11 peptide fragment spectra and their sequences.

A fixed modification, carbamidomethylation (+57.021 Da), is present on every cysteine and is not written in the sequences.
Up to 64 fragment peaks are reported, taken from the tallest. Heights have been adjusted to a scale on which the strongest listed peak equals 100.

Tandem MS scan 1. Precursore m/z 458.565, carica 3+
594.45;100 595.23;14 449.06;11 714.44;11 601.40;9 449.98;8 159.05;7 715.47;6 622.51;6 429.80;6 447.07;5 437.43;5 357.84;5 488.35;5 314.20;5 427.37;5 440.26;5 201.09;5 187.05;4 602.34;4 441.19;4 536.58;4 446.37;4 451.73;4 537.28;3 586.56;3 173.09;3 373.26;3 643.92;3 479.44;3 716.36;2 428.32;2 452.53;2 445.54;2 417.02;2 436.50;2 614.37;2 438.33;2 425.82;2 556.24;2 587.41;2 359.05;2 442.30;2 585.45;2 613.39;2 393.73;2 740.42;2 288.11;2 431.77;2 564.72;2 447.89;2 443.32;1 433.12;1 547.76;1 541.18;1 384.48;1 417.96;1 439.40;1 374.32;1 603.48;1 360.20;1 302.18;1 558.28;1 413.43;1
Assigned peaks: 594.45 = y11++, 159.05 = a2, 488.35 = b5, 187.05 = b2, 373.26 = b4
Assignment: DAVSDDPSELVVK
Confidence: 95%
Matched intensity: 38%

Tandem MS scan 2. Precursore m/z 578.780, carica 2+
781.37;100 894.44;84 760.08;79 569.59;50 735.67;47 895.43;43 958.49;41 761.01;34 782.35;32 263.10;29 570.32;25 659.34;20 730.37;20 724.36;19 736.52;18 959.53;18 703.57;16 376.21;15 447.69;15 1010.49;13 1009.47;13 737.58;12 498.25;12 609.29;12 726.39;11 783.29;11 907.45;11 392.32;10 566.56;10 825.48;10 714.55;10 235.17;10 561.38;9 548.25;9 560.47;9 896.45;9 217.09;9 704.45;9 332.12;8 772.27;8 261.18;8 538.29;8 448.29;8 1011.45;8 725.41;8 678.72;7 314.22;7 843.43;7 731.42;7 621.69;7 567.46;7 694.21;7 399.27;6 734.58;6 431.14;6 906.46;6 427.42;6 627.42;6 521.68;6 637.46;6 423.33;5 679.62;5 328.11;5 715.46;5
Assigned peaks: 781.37 = y7, 894.44 = y8, 569.59 = precursor-H2O++, 895.43 = y8 isotope, 782.35 = y7 isotope, 263.10 = b2, 724.36 = y6, 376.21 = b3, 447.69 = y8++, 1010.49 = b9, 1009.47 = y9, 609.29 = y5, 235.17 = a2, 548.25 = b5, 538.29 = y4, 1011.45 = b9 isotope, 725.41 = y6 isotope, 423.33 = y3
Assignment: FDLGDADYLK
Confidence: 99%
Matched intensity: 44%

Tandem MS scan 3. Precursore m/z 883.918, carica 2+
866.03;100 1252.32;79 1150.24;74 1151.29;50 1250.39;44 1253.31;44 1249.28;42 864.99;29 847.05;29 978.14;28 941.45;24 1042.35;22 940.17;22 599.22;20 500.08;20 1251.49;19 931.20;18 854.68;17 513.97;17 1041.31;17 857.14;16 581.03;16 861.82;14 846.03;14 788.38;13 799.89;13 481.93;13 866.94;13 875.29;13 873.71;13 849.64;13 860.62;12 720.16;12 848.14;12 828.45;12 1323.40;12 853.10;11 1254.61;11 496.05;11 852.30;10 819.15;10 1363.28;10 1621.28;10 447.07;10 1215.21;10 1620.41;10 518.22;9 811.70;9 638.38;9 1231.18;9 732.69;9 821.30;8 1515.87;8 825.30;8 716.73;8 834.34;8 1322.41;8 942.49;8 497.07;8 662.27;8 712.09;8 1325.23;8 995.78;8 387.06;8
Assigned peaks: 1150.24 = y11, 1151.29 = y11 isotope, 1249.28 = y12, 978.14 = y9, 599.22 = b6-H2O, 500.08 = b5-H2O, 846.03 = b9, 1621.28 = b16 isotope, 1620.41 = b16, 518.22 = b5, 387.06 = b4-H2O
Assignment: DSTTIVGDGTTQEEVSK
Confidence: 90%
Matched intensity: 24%

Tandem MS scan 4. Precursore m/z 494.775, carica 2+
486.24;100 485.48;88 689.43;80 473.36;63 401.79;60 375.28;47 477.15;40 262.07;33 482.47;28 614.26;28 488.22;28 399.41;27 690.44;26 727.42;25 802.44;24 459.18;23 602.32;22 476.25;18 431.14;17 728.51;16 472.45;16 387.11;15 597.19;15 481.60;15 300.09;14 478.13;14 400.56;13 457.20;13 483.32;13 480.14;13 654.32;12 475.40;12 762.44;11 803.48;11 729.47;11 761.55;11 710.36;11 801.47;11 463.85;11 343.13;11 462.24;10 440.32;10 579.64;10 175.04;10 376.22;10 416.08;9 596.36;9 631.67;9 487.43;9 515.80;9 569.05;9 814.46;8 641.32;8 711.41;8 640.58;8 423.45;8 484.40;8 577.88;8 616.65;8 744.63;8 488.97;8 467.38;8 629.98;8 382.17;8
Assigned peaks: 485.48 = precursor-H2O++, 689.43 = y6, 401.79 = y7++, 375.28 = y3, 262.07 = y2, 614.26 = b6, 488.22 = y4, 690.44 = y6 isotope, 727.42 = b7, 802.44 = y7, 459.18 = y8++, 602.32 = y5, 387.11 = b4, 300.09 = b3, 803.48 = y7 isotope, 710.36 = b7-NH3, 175.04 = y1, 376.22 = y3 isotope, 814.46 = b8
Assignment: ADISNILSR
Confidence: 99%
Matched intensity: 45%

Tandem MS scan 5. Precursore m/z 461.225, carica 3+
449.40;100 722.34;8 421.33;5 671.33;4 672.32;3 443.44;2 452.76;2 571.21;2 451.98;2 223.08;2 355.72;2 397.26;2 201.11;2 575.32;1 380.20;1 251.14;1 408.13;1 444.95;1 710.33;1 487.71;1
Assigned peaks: 571.21 = y5, 710.33 = b7
Assignment: SHGIDLSTYSSSK
Confidence: 90%
Matched intensity: 2%

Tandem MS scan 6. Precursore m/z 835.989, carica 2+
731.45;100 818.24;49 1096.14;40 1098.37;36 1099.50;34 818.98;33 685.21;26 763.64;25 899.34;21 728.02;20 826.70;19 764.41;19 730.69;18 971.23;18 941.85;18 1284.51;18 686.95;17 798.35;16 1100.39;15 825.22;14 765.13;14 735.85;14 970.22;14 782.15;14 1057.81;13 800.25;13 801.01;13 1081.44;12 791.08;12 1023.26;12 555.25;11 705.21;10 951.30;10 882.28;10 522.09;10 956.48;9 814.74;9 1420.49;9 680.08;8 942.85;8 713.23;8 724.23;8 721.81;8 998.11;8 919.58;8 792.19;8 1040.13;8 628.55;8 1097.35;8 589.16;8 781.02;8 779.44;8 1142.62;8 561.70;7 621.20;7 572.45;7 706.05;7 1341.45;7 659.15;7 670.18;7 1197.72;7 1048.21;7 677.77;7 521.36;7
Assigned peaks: 1098.37 = y11, 685.21 = y7, 899.34 = y9, 826.70 = precursor-H2O++, 1284.51 = y13, 798.35 = y8, 735.85 = y15++, 970.22 = y10, 1081.44 = b11-H2O or y11-NH3, 882.28 = y9-NH3, 779.44 = y16++, 1341.45 = y14, 1197.72 = y12
Assignment: LSEGSVQATLLALAGLK
Confidence: 99%
Matched intensity: 22%

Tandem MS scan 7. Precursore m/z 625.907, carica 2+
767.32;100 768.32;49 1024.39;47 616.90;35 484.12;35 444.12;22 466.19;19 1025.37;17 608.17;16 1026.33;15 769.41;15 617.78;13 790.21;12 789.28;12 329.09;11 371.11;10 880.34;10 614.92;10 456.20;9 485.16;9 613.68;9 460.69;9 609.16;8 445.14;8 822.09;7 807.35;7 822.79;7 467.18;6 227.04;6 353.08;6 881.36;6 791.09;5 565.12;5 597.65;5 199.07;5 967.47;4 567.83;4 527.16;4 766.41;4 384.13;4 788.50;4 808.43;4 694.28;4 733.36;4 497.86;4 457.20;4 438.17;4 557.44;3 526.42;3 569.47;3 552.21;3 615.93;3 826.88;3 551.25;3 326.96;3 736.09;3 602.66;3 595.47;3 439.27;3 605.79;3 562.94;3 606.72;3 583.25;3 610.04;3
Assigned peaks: 767.32 = y7, 768.32 = y7 isotope, 1024.39 = y10, 616.90 = precursor-H2O++, 484.12 = b5, 444.12 = y4, 466.19 = b5-H2O, 1025.37 = y10 isotope, 789.28 = b8-H2O, 329.09 = y3-H2O, 371.11 = b4, 880.34 = y8, 456.20 = a5, 485.16 = b5 isotope, 445.14 = y4 isotope, 807.35 = b8, 467.18 = b5-H2O isotope, 227.04 = b2, 353.08 = b4-H2O, 881.36 = y8 isotope, 199.07 = a2, 967.47 = y9, 384.13 = y7++, 808.43 = b8 isotope, 694.28 = b7
Assignment: LIGSLPIIPSIK
Confidence: 99%
Matched intensity: 67%

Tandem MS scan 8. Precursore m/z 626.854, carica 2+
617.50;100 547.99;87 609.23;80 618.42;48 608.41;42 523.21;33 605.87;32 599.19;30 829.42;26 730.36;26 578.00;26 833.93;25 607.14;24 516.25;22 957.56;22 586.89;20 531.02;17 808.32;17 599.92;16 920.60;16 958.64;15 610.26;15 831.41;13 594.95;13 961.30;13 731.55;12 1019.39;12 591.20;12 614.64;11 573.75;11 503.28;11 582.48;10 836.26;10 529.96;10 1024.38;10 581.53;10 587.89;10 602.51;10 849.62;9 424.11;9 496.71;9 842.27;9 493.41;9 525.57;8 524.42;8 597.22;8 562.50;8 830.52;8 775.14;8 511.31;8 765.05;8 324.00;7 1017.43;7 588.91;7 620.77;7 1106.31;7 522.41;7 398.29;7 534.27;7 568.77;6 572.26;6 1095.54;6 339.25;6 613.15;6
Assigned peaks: 617.50 = precursor-H2O++, 547.99 = y10++, 523.21 = b5, 829.42 = y8, 730.36 = y7, 957.56 = y9, 920.60 = b9, 958.64 = y9 isotope, 831.41 = b8-H2O, 731.55 = y7 isotope, 1019.39 = b10, 503.28 = y5, 424.11 = b4, 830.52 = y8 isotope
Assignment: ASHQVQVVAVSK
Confidence: 99%
Matched intensity: 35%

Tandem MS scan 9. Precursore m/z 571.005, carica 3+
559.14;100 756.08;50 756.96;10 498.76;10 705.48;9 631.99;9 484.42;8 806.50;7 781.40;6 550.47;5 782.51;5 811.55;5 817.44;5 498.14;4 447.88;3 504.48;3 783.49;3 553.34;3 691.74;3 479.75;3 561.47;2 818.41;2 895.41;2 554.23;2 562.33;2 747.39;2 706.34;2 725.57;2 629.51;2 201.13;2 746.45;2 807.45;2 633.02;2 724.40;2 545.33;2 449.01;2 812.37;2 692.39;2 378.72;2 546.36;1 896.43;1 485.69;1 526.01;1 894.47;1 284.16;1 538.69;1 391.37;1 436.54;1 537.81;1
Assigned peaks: 781.40 = y8, 817.44 = b7, 447.88 = y9++, 818.41 = b7 isotope
Assignment: FRETVLALGGGRPPLK
Confidence: 90%
Matched intensity: 6%

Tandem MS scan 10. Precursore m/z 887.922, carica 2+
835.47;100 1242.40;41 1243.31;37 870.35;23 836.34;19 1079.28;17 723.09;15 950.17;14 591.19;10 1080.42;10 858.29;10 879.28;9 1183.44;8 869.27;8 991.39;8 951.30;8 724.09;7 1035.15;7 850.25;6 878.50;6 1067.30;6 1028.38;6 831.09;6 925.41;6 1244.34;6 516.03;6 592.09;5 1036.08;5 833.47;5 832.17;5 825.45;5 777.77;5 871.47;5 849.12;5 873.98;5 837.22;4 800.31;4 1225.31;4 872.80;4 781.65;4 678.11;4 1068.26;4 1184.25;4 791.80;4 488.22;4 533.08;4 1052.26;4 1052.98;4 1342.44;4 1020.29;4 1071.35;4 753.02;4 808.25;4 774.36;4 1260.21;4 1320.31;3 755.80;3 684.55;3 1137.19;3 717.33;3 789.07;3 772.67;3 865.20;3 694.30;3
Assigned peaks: 1242.40 = y10, 1243.31 = y10 isotope, 1079.28 = y9, 723.09 = y6, 950.17 = y8, 1080.42 = y9 isotope, 951.30 = y8 isotope, 724.09 = y6 isotope, 1035.15 = b9-NH3, 516.03 = b5-NH3, 1036.08 = b9-NH3 isotope, 1225.31 = y10-NH3, 678.11 = b6-H2O, 533.08 = b5, 1052.26 = b9
Assignment: FDGNVYENLYNDALK
Confidence: 90%
Matched intensity: 33%

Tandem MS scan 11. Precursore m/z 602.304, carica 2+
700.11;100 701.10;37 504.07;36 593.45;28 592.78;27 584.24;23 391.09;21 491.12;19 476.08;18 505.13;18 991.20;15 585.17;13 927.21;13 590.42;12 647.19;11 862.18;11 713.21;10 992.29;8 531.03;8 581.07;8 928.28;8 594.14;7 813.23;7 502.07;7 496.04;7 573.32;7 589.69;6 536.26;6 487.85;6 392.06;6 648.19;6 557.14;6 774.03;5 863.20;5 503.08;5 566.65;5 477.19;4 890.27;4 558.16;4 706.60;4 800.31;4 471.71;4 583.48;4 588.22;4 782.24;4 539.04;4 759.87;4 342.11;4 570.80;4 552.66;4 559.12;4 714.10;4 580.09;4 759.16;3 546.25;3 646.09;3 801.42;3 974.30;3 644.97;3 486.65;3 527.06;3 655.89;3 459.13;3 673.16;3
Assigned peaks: 700.11 = y6, 701.10 = y6 isotope, 504.07 = b4, 593.45 = precursor-H2O++, 391.09 = b3, 476.08 = a4, 927.21 = y8, 928.28 = y8 isotope, 813.23 = y7, 392.06 = b3 isotope, 782.24 = b7-NH3
Assignment: LYNLPPTDDR
Confidence: 90%
Matched intensity: 44%

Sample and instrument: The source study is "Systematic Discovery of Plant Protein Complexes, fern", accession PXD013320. The sample analysed here came from Ceratopteris richardii. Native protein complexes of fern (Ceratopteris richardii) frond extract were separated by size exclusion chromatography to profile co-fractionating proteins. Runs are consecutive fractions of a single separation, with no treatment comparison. Enzymatic digestion was performed using trypsin. Recorded on Orbitrap Fusion. Fragment masses are of low resolution, good to about 0.5 m/z.